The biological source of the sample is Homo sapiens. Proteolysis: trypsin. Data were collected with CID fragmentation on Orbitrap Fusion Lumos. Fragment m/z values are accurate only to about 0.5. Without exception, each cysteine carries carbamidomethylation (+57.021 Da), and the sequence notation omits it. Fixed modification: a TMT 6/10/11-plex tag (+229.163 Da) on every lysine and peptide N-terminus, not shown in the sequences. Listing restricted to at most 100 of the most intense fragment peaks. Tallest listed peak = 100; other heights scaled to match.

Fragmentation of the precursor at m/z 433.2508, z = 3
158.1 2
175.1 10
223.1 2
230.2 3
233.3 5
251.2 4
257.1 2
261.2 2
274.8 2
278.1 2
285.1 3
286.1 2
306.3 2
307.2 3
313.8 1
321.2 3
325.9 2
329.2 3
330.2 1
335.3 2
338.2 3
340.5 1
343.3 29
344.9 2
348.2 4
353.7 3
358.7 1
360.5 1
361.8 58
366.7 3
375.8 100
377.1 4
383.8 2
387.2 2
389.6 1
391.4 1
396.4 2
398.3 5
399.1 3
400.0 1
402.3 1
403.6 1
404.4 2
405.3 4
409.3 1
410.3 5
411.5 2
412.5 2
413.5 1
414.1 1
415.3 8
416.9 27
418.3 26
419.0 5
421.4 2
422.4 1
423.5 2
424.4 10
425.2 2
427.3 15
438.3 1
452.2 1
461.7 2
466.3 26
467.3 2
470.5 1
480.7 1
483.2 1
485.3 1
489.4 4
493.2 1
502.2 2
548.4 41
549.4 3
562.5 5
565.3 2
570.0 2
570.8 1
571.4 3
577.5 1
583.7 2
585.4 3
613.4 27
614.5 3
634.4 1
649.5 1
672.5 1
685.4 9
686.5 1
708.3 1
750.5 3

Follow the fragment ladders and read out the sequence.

A precursor at m/z 433.2508 with charge 3+ means a neutral mass of 1296.731 Da.

The y series is read from the C-terminus and starts from water plus a proton (19.018):
y1 175.1: +156.1 = R
y2 338.2: +163.1 = Y
y4 548.4: +210.2 = a gap (could be L/I + P, in either order)
y5 685.4: +137.0 = H
The last y ion falls 612.3 short of MH+, which corresponds to a gap, left open

b ions read from the N-terminal end; the starting point is a proton (1.007):
b1 329.2: +328.2 = V with the terminal +229.16
b2 466.3: +137.1 = H
b3 613.4: +147.1 = F
b4 750.5: +137.1 = H

Partial sequence: VHFH{210.2}YR.

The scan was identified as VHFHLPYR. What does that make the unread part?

The gap of 210.2 is LP, calculated 210.137.
Its calculated mass is 1296.729 Da, and the precursor gives 1296.731.

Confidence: firm
Fragment annotation: y1+ at 175.1 | y2+ at 338.2 | y4+ at 548.4 | y5+ at 685.4 | y5++ at 343.3 | y6++ at 416.9 | b1+ at 329.2 | b2+ at 466.3 | b3+ at 613.4 | b4+ at 750.5 | b4++ at 375.8 | b7++ at 562.5 | y3-NH3+ at 418.3 | a3+ at 585.4 | prec-H2O+++ at 427.3 | b2+ M+1 at 467.3 | y4+ M+1 at 549.4 | b3+ M+1 at 614.5 | y5+ M+1 at 686.5